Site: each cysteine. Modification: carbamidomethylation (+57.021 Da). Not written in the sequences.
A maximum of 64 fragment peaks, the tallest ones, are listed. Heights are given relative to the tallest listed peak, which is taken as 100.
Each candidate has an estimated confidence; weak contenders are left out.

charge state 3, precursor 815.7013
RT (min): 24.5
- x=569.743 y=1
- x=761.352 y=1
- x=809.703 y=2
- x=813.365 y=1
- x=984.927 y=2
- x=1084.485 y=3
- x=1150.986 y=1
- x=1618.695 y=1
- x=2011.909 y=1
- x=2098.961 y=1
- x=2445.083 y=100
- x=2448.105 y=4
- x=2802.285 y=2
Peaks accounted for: 1084.485 b19++ | 809.703 p-H2O+++ | 2445.083 p+
Candidate: YGEKDEVCNAIGAHHDEIEMK
Certainty: 0.60
Measured neutral mass: 2444.082 Da

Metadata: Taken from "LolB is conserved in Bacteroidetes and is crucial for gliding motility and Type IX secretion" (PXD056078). Organism of origin: Flavobacterium johnsoniae. Cleaved with trypsin. Instrument used: timsTOF Pro.